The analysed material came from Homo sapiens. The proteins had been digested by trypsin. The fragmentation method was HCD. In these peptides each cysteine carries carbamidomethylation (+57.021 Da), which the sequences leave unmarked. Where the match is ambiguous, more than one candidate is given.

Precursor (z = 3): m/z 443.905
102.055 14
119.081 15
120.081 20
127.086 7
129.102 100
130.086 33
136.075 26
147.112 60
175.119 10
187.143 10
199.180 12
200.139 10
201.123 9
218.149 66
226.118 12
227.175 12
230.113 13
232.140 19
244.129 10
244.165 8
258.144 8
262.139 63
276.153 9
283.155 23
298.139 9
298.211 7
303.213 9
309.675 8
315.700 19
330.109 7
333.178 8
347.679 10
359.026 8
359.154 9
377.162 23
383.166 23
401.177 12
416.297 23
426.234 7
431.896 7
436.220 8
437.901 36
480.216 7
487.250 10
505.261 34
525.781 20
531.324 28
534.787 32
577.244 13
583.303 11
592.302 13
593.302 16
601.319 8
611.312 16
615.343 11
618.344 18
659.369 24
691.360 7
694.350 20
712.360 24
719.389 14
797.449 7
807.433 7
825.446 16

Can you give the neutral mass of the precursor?
1328.693 Da, from (m/z − 1.00728) × 3.

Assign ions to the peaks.
147.112  y(1)
262.139  y(2)
377.162  y(3)
505.261  y(4)
618.344  y(5)
309.675  y(5)^2+
719.389  y(6)
401.177  b(3)
611.312  b(5)
712.360  b(6)
825.446  b(7)
534.787  b(9)^2+
592.302  b(10)^2+
129.102  y(1)-H2O
130.086  y(1)-NH3
244.129  y(2)-H2O
359.154  y(3)-H2O
487.250  y(4)-H2O
601.319  y(5)-NH3
383.166  b(3)-H2O
480.216  b(4)-H2O
593.302  b(5)-H2O
694.350  b(6)-H2O
347.679  b(6)-H2O^2+
807.433  b(7)-H2O
525.781  b(9)-H2O^2+
102.055  a(1)
797.449  a(7)
437.901  prec-H2O^3+

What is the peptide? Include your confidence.
EDRPITIKDDK
How sure: 0.99
Not ruled out: nothing close